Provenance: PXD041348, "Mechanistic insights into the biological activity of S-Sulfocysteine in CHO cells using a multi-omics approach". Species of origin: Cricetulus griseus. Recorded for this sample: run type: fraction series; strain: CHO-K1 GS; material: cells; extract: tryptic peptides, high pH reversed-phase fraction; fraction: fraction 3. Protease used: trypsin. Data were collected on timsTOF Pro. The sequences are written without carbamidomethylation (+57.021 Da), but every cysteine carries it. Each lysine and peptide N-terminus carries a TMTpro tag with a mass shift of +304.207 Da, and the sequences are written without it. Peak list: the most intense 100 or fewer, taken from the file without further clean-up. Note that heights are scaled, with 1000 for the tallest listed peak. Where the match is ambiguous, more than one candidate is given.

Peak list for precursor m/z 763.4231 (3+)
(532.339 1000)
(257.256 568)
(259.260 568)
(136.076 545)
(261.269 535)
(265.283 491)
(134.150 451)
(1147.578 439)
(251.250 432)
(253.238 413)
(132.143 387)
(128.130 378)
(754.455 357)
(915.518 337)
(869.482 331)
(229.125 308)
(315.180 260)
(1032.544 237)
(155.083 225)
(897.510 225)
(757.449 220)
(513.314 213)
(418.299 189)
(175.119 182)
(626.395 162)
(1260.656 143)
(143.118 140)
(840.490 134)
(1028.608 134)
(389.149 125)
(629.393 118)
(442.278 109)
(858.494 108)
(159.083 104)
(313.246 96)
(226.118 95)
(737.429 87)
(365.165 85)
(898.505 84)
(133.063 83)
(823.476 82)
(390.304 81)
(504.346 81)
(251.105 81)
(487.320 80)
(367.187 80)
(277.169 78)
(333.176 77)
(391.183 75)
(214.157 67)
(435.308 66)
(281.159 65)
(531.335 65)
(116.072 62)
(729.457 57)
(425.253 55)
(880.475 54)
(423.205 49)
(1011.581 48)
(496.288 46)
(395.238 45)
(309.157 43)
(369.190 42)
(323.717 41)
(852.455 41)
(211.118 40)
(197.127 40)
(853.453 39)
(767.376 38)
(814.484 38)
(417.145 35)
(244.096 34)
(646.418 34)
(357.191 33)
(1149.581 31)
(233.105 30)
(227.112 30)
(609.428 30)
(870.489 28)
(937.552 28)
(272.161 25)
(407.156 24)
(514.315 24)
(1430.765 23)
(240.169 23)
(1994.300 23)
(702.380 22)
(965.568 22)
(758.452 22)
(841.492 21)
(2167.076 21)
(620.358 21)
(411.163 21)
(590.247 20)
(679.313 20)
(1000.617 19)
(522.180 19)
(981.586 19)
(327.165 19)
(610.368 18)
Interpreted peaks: 175.119 (y1); 442.278 (y4); 513.314 (y5); 626.395 (y6); 754.455 (y7); 869.482 (y8); 1032.544 (y9); 1147.578 (y10); 1260.656 (y11); 1430.765 (y13); 418.299 (b1); 532.339 (b2); 629.393 (b3); 757.449 (b4); 858.494 (b5); 915.518 (b6); 1028.608 (b7); 229.125 (y2-NH3); 425.253 (y4-NH3); 496.288 (y5-NH3); 737.429 (y7-NH3); 852.455 (y8-NH3); 840.490 (b5-H2O); 897.510 (b6-H2O); 1011.581 (b7-NH3); 390.304 (a1); 504.346 (a2); 729.457 (a4); 155.083 (internal T[Dehydrated]A); 197.127 (internal LT[Dehydrated]); 226.118 (internal PQ); 272.161 (internal TGL); 309.157 (internal PQT-H2O); 327.165 (internal PQT); 407.156 (internal YDQ); 522.180 (internal DYDQ); 136.076 (Imm-Y); 128.130 (reporter ion); 132.143 (reporter ion); 134.150 (reporter ion); 514.315 (y5 iso1); 758.452 (b4 iso1); 841.492 (b5-H2O iso1); 853.453 (y8-NH3 iso1); 870.489 (y8 iso1)
Likeliest peptide: LNPQTGLIDYDQLALT[Dehydrated]AR (confidence 0.80)
Precursor neutral mass: 2287.247 Da